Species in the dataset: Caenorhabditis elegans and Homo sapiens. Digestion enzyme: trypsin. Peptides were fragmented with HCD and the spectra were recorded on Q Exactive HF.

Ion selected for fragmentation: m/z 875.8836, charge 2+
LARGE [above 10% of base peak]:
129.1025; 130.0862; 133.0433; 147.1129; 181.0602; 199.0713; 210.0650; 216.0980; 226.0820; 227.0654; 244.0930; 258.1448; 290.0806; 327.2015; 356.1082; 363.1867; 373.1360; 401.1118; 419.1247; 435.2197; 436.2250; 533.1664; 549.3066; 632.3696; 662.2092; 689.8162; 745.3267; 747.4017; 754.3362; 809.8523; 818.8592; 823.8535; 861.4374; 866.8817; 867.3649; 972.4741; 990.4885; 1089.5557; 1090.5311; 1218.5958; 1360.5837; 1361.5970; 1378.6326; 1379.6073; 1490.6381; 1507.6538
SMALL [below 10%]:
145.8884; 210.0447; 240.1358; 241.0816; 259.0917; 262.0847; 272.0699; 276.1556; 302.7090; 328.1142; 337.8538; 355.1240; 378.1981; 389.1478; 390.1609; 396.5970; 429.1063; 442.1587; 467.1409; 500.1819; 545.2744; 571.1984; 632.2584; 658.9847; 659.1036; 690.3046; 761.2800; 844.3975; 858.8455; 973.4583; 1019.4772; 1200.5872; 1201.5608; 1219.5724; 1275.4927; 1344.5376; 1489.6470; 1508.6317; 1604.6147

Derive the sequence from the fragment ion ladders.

Taking the precursor at m/z 875.8836 with its charge of 2+, we get a neutral mass of 1749.753 Da.

y ladder as read from the C-terminus, with water plus a proton (19.018) as the base:
y1 147.1129: +128.0951 = K
y2 276.1556: +129.0427 = E
y3 363.1867: +87.0311 = S
y5 632.3696: +269.1829 = a gap that could be L/I + R
y6 747.4017: +115.0321 = D
y7 861.4374: +114.0357 = N
y8 990.4885: +129.0511 = E
y9 1089.5557: +99.0672 = V
y10 1218.5958: +129.0401 = E
y11 1378.6326: +160.0368 = C(+57.02)
Interval from the last y ion to the full peptide (MH+): 372.13 = an unresolved gap

b ladder as read from the N-terminus, with a proton (1.007) as the base:
b2 244.0930: +243.0857 = a gap that could be D + Q, or E + N, or G + W
b3 373.1360: +129.0430 = E
b4 533.1664: +160.0304 = C(+57.02)
b5 662.2092: +129.0428 = E
b6 761.2800: +99.0708 = V
b ion 1275.4927: +514.2127 = an unresolved gap

b 1275.4927 plus y 632.3696 differs from the neutral mass plus two protons by 156.10 = R
b 1275.4927 plus y 363.1867 differs from the neutral mass plus two protons by 113.09 = L/I

Together the steps give <243.0857>EC(+57.02)EVENDRLSEK, with each open stretch written as its mass. Leu and Ile weigh the same, so both are written L.

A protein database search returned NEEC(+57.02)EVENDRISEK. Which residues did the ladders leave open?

243.0857: NE, 243.086 by calculation
Total: 1749.748 Da calculated, 1749.753 Da from the precursor.

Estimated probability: 99%
Interpreted peaks:
- 129.1025: y1-H2O
- 130.0862: y1-NH3
- 133.0433: immonium C(cam)
- 147.1129: y1
- 216.0980: a2
- 226.0820: b2-H2O
- 227.0654: b2-NH3
- 241.0816: internal EE-H2O
- 244.0930: b2
- 258.1448: y2-H2O
- 259.0917: internal EE
- 262.0847: internal EC(+57.02)-CO
- 272.0699: internal EC(+57.02)-H2O
- 276.1556: y2
- 290.0806: internal EC(+57.02)
- 355.1240: b3-H2O
- 356.1082: b3-NH3
- 363.1867: y3
- 373.1360: b3
- 389.1478: internal C(+57.02)EV
- 401.1118: internal EEC(+57.02)-H2O
- 419.1247: internal EEC(+57.02)
- 533.1664: b4
- 545.2744: y9^2+
- 632.3696: y5
- 662.2092: b5
- 689.8162: y11^2+
- 745.3267: y12-H2O^2+
- 747.4017: y6
- 754.3362: y12^2+
- 761.2800: b6
- 809.8523: y13-H2O^2+
- 818.8592: y13^2+
- 861.4374: y7
- 866.8817: precursor-H2O^2+
- 867.3649: precursor-NH3^2+
- 972.4741: y8-H2O
- 973.4583: y8-NH3
- 990.4885: y8
- 1089.5557: y9
- 1200.5872: y10-H2O
- 1201.5608: y10-NH3
- 1218.5958: y10
- 1275.4927: b10
- 1361.5970: y11-NH3
- 1378.6326: y11
- 1489.6470: y12-H2O
- 1490.6381: y12-NH3
- 1507.6538: y12